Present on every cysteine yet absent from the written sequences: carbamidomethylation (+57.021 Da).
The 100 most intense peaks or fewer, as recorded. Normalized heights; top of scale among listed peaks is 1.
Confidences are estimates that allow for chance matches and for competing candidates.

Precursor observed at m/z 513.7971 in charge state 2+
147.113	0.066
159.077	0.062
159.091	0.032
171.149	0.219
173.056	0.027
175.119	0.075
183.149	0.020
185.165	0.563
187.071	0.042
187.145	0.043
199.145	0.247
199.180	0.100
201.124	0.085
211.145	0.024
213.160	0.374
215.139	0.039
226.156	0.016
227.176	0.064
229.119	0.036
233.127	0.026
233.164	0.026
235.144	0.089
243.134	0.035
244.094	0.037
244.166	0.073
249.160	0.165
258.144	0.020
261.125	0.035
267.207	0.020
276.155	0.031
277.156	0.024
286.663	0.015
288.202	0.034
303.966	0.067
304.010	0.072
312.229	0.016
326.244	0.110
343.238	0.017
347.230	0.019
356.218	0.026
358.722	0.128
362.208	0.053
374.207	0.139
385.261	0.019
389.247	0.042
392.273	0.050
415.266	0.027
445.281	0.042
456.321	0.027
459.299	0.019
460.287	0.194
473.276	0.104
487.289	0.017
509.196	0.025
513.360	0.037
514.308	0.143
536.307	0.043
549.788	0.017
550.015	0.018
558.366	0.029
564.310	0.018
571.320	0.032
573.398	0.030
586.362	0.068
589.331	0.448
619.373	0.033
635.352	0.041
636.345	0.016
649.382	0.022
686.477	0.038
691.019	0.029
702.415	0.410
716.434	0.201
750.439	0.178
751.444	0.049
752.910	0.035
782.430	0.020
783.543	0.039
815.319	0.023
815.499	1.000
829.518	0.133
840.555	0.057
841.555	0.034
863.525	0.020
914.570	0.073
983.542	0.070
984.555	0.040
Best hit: YITLFIEK
Confidence: 0.90
Close rivals: none
Calculated mass: 1025.5797 Da | Bonds covered: 5 of 7 | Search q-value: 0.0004 | Protein: STAM-binding protein (STAMBP, F6PXF3) | Order not fixed by the main ion series: T3-L4, F5-I6
Fragment matches: y1 = 147.113 | y2 = 276.155 | y4 = 536.307 | y6 = 750.439 | y7 = 863.525 | y2-H2O = 258.144 | b4-H2O = 473.276 | a2 = 249.160 | y6 13C = 751.444
Apparently also in the isolation window: LVLLEATIR, charge 2, m/z 514.33; its peaks: y1 = 175.119 | b2 = 213.160 | y2 = 288.202 | b3 = 326.244 | y4 = 460.287 | y5 = 589.331 | y6 = 702.415 | y7 = 815.499 | y8 = 914.570

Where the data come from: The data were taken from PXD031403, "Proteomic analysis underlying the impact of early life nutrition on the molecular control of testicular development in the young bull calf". Sample species: Bos taurus. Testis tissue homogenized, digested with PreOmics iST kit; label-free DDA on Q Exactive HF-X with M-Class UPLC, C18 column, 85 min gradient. The sample: material: testes parenchyma. Protease: trypsin. Fragmentation was carried out by HCD.